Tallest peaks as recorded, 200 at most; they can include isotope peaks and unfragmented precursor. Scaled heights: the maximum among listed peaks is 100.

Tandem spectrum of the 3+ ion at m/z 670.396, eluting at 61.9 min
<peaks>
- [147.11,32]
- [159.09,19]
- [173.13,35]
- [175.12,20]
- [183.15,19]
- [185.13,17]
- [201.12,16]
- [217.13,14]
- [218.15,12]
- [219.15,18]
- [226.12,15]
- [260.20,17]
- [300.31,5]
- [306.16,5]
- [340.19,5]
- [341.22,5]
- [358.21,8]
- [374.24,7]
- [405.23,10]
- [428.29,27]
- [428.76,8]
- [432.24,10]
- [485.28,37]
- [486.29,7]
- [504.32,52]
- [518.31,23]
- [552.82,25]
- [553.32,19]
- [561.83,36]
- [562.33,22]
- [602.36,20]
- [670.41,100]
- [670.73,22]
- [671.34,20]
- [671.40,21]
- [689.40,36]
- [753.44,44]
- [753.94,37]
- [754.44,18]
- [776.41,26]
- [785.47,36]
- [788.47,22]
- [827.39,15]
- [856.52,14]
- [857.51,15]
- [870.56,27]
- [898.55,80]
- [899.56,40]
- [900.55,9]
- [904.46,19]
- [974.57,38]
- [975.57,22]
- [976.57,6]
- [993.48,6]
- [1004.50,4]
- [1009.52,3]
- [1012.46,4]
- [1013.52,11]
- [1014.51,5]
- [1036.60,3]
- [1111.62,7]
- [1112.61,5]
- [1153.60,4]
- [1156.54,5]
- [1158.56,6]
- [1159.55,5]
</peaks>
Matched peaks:
* 147.11 = y1
* 185.13 = int(LA)
* 226.12 = int(QP)
* 260.20 = y2
* 358.21 = int(PFL)
* 405.23 = b3
* 504.32 = y4
* 518.31 = b9++
* 552.82 = b10-H2O++
* 553.32 = b10-H2O++ 13C
* 561.83 = b10++
* 562.33 = b10++ 13C
* 602.36 = b11-H2O++
* 689.40 = y6
* 753.44 = b14++
* 753.94 = b14++ 13C
* 754.44 = b14++ 13C2
* 785.47 = b7
* 788.47 = y7
* 870.56 = a8
* 898.55 = b8
* 899.56 = b8 13C
* 974.57 = y9
* 975.57 = y9 13C
* 976.57 = y9 13C2
* 1111.62 = y10
Candidate: FTRVPLALHSVVGQPFLK
ID confidence: very high
Other candidates: none close
Molecular formula: C96H153N25O22
Calculated monoisotopic mass: 2008.1622 Da
Bond coverage: 10 of 17
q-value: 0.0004
Source protein: Cyclin-dependent kinase 12 (Cdk12, Q14AX6)
Organism: Mus musculus

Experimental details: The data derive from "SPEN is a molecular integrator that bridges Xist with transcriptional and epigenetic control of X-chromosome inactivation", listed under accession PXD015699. Taxonomy: Mus musculus. Sample details: material: nuclear extract; extract: GFP-trap immunoprecipitate. Enzymatic digestion was performed using trypsin. Spectra were acquired by HCD fragmentation; the instrument was Q Exactive HF-X.